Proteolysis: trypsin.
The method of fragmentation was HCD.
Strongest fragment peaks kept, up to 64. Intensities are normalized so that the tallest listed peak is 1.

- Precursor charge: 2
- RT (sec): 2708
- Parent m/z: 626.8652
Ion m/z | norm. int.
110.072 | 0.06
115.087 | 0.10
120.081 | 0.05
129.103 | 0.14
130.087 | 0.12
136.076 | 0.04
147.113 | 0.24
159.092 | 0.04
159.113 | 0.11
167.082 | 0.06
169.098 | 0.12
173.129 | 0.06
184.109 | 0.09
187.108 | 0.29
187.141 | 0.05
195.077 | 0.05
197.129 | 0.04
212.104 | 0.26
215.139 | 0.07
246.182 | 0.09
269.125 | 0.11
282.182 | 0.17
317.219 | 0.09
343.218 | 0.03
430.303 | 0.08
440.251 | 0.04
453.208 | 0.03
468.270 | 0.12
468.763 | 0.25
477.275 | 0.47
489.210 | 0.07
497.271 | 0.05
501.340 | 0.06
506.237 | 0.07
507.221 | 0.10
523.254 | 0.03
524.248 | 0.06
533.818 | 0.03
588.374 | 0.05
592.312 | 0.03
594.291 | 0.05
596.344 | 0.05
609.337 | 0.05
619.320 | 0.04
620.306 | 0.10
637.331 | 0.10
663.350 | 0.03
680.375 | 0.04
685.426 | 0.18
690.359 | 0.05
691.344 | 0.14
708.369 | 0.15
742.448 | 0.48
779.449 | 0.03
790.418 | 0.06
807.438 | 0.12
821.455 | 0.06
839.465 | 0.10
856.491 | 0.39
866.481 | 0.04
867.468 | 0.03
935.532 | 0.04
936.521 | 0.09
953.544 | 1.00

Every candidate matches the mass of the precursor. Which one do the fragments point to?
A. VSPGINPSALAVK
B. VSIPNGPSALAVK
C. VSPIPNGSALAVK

B, i.e. VSIPNGPSALAVK. The counts of b and y ions that match are 11 for A, 15 for B and 10 for C.

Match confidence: 0.99
Annotation:
129.103 → y1-H2O+
130.087 → y1-NH3+
147.113 → y1+
159.113 → a2+
169.098 → b2-H2O+
184.109 → internal PN-CO
187.108 → b2+
212.104 → internal PN
246.182 → y2+
269.125 → internal PNG
282.182 → b3-H2O+
317.219 → y3+
343.218 → y7++
430.303 → y4+
440.251 → internal PSALA
453.208 → internal PNGPS
468.270 → y10-H2O++
468.763 → y10-NH3++
477.275 → y10++
501.340 → y5+
524.248 → internal PNGPSA
533.818 → y11++
588.374 → y6+
685.426 → y7+
742.448 → y8+
839.465 → y9-NH3+
856.491 → y9+
935.532 → y10-H2O+
936.521 → b10+
953.544 → y10+